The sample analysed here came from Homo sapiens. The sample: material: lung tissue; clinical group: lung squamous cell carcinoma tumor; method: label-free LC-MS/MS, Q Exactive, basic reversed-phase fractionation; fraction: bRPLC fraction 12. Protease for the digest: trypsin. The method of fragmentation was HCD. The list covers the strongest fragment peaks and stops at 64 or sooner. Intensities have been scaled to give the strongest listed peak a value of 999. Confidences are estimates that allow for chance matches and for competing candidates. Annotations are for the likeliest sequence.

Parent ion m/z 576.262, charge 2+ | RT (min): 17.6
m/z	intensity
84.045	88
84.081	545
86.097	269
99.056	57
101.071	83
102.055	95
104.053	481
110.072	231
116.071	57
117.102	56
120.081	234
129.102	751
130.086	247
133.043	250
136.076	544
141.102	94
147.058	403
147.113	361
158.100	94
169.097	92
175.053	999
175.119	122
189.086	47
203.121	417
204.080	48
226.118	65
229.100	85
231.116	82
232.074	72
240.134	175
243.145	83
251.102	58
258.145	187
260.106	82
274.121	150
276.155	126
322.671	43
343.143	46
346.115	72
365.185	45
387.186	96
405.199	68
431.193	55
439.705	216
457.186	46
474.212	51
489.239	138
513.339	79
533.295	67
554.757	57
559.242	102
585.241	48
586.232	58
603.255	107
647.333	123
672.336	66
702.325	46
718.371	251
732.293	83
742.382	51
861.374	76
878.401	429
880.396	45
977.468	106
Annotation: imm. E-H2O (84.045), imm. K-NH3 (84.081), imm. E (102.055), imm. M (104.053), y1-H2O (129.102), y1-NH3 (130.086), imm. C(cam) (133.043), a1 (147.058), y1 (147.113), b1 (175.053), internal C(cam)A-CO (204.080), internal C(cam)A (232.074), internal NK (243.145), y2-H2O (258.145), internal VC(cam) (260.106), b2 (274.121), y2 (276.155), internal C(cam)AN (346.115), y3-H2O (387.186), y3 (405.199), y7-NH3^2+ (431.193), y7^2+ (439.705), internal C(cam)ANK (474.212), y8^2+ (489.239), y4 (533.295), y5 (647.333), y6 (718.371), y7-NH3 (861.374), y7 (878.401), y8 (977.468)
Candidate peptides:
1. (carb)-MVC(cam)ANKEEK, 99%
Formula: C45H78N14O17S2
Monoisotopic mass: 1150.5111 Da
Matched intensity: 64%
Backbone bonds with an ion: 8 of 8
Protein's organism: Homo sapiens
Residues the ladder does not order: none